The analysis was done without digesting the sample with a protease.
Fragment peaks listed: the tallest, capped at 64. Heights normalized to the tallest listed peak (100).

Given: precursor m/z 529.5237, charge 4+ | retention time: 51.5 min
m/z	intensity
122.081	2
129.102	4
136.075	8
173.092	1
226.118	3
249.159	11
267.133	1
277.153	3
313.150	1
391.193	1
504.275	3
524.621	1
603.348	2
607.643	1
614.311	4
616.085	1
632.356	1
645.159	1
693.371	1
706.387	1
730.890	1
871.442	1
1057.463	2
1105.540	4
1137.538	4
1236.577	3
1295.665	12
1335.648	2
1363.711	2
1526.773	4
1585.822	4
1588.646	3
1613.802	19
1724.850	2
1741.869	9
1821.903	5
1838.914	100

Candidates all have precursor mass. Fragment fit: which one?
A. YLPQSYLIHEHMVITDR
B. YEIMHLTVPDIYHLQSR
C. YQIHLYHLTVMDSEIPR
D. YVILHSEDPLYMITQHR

Choice A, YLPQSYLIHEHMVITDR. Counting the matched b and y ions gives 11 for A, 0 for B, 0 for C and 0 for D.

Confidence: confident
Assigned peaks: 136.075 -> imm. Y | 226.118 -> internal PQ | 249.159 -> a2 | 277.153 -> b2 | 313.150 -> internal PQS | 391.193 -> y3 | 504.275 -> y4 | 603.348 -> y5 | 871.442 -> y7 | 1137.538 -> y9 | 1363.711 -> y11 | 1526.773 -> y12 | 1613.802 -> y13 | 1741.869 -> y14 | 1821.903 -> y15-17 | 1838.914 -> y15